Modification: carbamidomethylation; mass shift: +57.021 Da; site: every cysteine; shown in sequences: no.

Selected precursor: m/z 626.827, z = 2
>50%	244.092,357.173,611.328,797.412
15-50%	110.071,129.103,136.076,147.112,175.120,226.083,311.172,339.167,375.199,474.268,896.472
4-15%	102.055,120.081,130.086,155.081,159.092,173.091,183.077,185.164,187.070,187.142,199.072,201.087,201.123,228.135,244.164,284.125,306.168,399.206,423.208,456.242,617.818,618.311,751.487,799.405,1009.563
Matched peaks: y1 at 175.120, y3 at 375.199, y4 at 474.268, y5 at 611.328, y5^2 at 306.168, y6 at 797.412, y6^2 at 399.206, y7 at 896.472, y8 at 1009.563, b2 at 244.092, b3 at 357.173, b4 at 456.242, b2-18 at 226.083, b3-18 at 339.167, a1 at 102.055, p-18^2 at 617.818, p-17^2 at 618.311, int. AE-28 at 173.091, int. AE-18 at 183.077, int. AE at 201.087, int. NL at 228.135, immonium H at 110.071, immonium W at 159.092
First choice: ENLVWHVAER, almost certain, 99%
Chemical formula: C56H85N17O16
Monoisotopic mass: 1251.6360 Da
Share of listed intensity explained: 74%
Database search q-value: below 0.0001
Order not fixed by the main ion series: E1-N2, A8-E9

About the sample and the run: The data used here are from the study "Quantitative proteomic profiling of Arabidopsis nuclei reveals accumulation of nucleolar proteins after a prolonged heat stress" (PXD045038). Sample organism: Arabidopsis thaliana. Sample conditions: strain: Col-0; material: seedling nuclei; time: 15-day-old seedlings; medium: MS medium with 1% sucrose; extract: nuclear protein extract. Protease used: trypsin. For these measurements the instrument was Q Exactive Plus.